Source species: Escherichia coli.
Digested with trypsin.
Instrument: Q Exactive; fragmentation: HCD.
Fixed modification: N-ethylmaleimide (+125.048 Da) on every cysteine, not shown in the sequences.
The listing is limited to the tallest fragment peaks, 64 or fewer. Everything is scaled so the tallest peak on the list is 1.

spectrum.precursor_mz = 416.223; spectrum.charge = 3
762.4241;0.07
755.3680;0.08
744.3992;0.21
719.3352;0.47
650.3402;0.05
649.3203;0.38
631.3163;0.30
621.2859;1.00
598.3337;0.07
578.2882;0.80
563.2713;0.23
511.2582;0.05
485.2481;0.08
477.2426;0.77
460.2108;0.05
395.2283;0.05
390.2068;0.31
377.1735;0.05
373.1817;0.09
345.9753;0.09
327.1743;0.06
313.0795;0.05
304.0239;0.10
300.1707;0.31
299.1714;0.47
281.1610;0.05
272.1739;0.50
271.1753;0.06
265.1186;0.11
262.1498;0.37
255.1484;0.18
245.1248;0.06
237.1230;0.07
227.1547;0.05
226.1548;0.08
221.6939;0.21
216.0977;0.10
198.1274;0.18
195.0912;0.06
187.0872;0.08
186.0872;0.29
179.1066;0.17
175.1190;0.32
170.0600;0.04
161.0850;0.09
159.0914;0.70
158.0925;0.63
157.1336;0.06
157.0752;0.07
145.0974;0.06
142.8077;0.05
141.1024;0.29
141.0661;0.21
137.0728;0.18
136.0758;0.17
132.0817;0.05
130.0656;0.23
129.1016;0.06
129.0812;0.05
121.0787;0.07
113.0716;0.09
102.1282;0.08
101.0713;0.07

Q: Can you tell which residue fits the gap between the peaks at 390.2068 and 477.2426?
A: The distance between the peaks is 87.0358, which fits the residue mass of serine (S), 87.0320.

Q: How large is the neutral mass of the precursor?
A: Take the m/z, subtract 1.00728, multiply what remains by 3, and you get 1245.647 Da.

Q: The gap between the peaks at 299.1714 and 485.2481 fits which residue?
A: A gap of 186.0767 fits tryptophan (W), residue mass 186.0793.

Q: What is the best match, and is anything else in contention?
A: NALWLATSQSR (near certain)

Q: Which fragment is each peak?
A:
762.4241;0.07 ?
755.3680;0.08 ?
744.3992;0.21 y7-H2O
719.3352;0.47 ?
650.3402;0.05 ?
649.3203;0.38 y6
631.3163;0.30 y6-H2O
621.2859;1.00 ?
598.3337;0.07 b5
578.2882;0.80 y5
563.2713;0.23 ?
511.2582;0.05 ?
485.2481;0.08 b4
477.2426;0.77 y4
460.2108;0.05 y4-NH3
395.2283;0.05 ?
390.2068;0.31 y3
377.1735;0.05 ?
373.1817;0.09 y3-NH3
345.9753;0.09 ?
327.1743;0.06 ?
313.0795;0.05 ?
304.0239;0.10 ?
300.1707;0.31 internal LW
299.1714;0.47 b3
281.1610;0.05 b3-H2O
272.1739;0.50 internal LW-CO
271.1753;0.06 a3
265.1186;0.11 ?
262.1498;0.37 y2
255.1484;0.18 ?
245.1248;0.06 y2-NH3
237.1230;0.07 ?
227.1547;0.05 ?
226.1548;0.08 ?
221.6939;0.21 ?
216.0977;0.10 internal SQ
198.1274;0.18 ?
195.0912;0.06 ?
187.0872;0.08 ?
186.0872;0.29 b2
179.1066;0.17 ?
175.1190;0.32 y1
170.0600;0.04 ?
161.0850;0.09 ?
159.0914;0.70 immonium W
158.0925;0.63 a2
157.1336;0.06 ?
157.0752;0.07 ?
145.0974;0.06 ?
142.8077;0.05 ?
141.1024;0.29 ?
141.0661;0.21 ?
137.0728;0.18 ?
136.0758;0.17 ?
132.0817;0.05 ?
130.0656;0.23 ?
129.1016;0.06 ?
129.0812;0.05 ?
121.0787;0.07 ?
113.0716;0.09 ?
102.1282;0.08 ?
101.0713;0.07 immonium Q

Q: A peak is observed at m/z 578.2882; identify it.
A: The ion at m/z 578.2882 is y5, corresponding to the last 5 residues (TSQSR), charge 1+.